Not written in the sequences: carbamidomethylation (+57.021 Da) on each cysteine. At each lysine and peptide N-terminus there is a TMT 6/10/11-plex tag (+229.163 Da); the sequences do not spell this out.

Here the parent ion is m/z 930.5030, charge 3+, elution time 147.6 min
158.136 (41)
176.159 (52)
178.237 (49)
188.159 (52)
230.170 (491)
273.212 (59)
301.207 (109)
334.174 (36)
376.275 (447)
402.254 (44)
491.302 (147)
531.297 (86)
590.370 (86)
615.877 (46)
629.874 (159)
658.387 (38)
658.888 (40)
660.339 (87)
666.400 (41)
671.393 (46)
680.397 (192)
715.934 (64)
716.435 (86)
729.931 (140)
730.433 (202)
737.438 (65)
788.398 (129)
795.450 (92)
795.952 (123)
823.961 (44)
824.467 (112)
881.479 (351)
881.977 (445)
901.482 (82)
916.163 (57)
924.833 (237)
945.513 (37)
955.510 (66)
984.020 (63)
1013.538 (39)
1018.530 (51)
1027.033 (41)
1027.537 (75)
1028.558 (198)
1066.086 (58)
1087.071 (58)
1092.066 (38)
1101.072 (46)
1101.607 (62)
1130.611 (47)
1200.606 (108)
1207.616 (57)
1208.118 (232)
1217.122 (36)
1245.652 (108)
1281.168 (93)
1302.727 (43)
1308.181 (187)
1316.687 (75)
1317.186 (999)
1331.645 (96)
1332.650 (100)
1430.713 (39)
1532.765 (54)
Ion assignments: 376.275 y1+ +K, 491.302 y2+ +D, 590.370 y3+ +V, 737.438 y4+ +F, 824.467 y5+ +S, 1028.558 y7+ +FG, 1200.606 y9+ +GD, 1331.645 y10+ +M, 1430.713 y11+ +V, 301.207 b1+ +A, 402.254 b2+ +T, 531.297 b3+ +E, 660.339 b4+ +E, 788.398 b5+ +Q, 901.482 b6+ +L, 629.874 b7++ +K, 680.397 b8++ +T, 729.931 b9++ +V, 795.450 b10++ +M, 823.961 b11++ +G, 1027.033 b15++, 1207.616 b18++ +FVD, 671.393 b8-H2O++, 1018.530 b15-NH3++, 1092.066 b16-NH3++, 273.212 a1+, 924.833 precursor-NH3+++, 334.174 int. SFV, 230.170 intact tag, 730.433 b9++ iso1, 795.952 b10++ iso1, 1027.537 b15++ iso1, 1332.650 y10+ iso1
Top hit: ATEEQLKTVMGDFGSFVDK (prob. 0.99)
PTMs: only the fixed ones; Calculated mass: 2788.4926 Da; Matched intensity: 52%; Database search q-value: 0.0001; From protein: Albumin (ALB, P49064); Protein positions: 563-581; Species: Felis catus; Measured neutral mass: 2788.487 Da; Residues whose order the peaks leave open: F13-G14

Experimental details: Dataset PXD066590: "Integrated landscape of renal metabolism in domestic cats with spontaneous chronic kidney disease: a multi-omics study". The sample derives from Felis catus. Proteolysis: trypsin. Data acquired on Orbitrap Fusion Lumos.